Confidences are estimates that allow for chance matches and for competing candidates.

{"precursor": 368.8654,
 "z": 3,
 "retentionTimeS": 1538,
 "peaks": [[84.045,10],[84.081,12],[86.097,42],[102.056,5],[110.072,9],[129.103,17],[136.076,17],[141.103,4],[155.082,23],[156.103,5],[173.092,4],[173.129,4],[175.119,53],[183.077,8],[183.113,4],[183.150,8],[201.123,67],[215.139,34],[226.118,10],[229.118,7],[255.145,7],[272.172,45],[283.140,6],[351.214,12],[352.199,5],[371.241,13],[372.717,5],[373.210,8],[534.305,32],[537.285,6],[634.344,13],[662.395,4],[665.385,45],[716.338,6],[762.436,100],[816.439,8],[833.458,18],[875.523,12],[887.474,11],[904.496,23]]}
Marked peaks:
84.05  imm. E-H2O
84.08  imm. K-NH3
102.06  a1
136.08  imm. Y
173.09  a2
175.12  y1
183.08  b2-H2O
255.15  y2-NH3
272.17  y2
371.24  y3
534.31  y4
662.40  y5
716.34  b7-H2O
816.44  y7-NH3
833.46  y7
887.47  y8-NH3
904.50  y8
Peptide matches:
* EAAGNKYVPR [firm]
Chemical formula: C48H77N15O15
Calculated monoisotopic mass: 1103.5724 Da
Mass error: +1.8 ppm
Source protein: Tubulin beta-2A chain (TUBB2A, Q13885)
Residues: 53-62
Order taken from the database: E1-A2, G4-N5

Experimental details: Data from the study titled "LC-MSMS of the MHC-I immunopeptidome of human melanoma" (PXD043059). Organism(s): Homo sapiens. Conditions of this sample: extract: MHC class I immunoprecipitated peptides. No digest: the peptides were measured without adding a protease. Instrument used: orbitrap.